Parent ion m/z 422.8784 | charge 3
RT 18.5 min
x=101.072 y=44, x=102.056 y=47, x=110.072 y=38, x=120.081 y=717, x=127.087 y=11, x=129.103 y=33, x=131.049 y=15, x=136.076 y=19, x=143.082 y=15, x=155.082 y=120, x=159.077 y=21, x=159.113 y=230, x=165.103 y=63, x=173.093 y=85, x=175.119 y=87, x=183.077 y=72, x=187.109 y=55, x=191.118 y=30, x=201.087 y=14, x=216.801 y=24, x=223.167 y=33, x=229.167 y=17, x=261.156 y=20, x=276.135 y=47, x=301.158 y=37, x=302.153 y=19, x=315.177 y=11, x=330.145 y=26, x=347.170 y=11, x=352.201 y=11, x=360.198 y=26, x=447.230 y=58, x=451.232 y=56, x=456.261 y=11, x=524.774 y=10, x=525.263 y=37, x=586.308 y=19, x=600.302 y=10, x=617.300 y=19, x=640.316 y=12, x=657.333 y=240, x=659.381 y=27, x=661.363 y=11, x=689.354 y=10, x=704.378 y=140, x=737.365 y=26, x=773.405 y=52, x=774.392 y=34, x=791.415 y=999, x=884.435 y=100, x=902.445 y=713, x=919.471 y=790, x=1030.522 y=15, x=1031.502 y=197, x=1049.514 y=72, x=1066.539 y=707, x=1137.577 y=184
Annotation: y1 +R = 175.119, y3 +GQ = 360.198, y4 +S = 447.230, y6 +TR = 704.378, y7 +S = 791.415, y8 +Q = 919.471, y9 +F = 1066.539, y10 +A = 1137.577, b2 +EA = 201.087, y5-NH3 = 586.308, y7-H2O = 773.405, y7-NH3 = 774.392, y8-NH3 = 902.445, y8-H2O 2+ = 451.232, y9-NH3 = 1049.514, y9-H2O 2+ = 524.774, y9-NH3 2+ = 525.263, b2-H2O = 183.077, b3-H2O = 330.145, a1 = 102.056, a2 = 173.093, internal-FQ = 276.135, internal-AFQ = 347.170, imm Q = 101.072, imm F = 120.081
Proposed peptides: {"EAFQSTRSGQR": "99%"}
Molecular formula: C51H83N19O19 | Calculated monoisotopic mass: 1265.6113 Da | Mass error: +1.7 ppm | Matched intensity: 77% | Bonds covered: 8 of 10 | Source protein: Serine/threonine-protein kinase SIK2 (SIK2, Q9H0K1) | Residues: 471-481 | Protein's organism: Homo sapiens | Observed mass: 1265.613 Da

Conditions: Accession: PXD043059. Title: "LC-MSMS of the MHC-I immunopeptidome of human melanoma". Sample species: Homo sapiens. Sample preparation did not include digestion with a protease. Mass spectrometer: orbitrap.